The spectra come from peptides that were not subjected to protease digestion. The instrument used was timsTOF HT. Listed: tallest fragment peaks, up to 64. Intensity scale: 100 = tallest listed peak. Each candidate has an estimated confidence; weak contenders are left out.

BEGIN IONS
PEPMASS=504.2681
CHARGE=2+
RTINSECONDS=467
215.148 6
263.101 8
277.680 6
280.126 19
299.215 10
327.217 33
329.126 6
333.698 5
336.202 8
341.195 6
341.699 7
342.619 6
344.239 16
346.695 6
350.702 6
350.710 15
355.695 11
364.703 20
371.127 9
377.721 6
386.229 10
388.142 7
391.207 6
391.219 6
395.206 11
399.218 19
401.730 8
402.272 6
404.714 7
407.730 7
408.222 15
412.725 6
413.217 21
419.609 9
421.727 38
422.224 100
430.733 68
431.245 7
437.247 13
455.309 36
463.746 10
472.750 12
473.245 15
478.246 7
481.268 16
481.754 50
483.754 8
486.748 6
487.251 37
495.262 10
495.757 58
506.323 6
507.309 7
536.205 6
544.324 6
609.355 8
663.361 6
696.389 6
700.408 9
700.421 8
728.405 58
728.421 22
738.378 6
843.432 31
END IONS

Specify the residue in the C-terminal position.
F (phenylalanine).

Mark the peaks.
[(280.126, "y2 +NF"), (327.217, "b3 +RGL"), (455.309, "b4 +K"), (728.405, "b7 +SGE"), (364.703, "b7^2"), (421.727, "b8^2 +N"), (263.101, "y2-17"), (536.205, "y5-17"), (355.695, "b7-18^2"), (412.725, "b8-18^2"), (413.217, "b8-17^2"), (299.215, "a3"), (700.408, "a7"), (495.262, "prec-18^2"), (495.757, "prec-17^2")]

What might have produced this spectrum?
RGLKSGENF
Confidence in the match: good, 95%
Runners-up: nothing close

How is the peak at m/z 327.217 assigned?
What appears at m/z 327.217 is b3, namely the first 3 residues (RGL), charge 1+.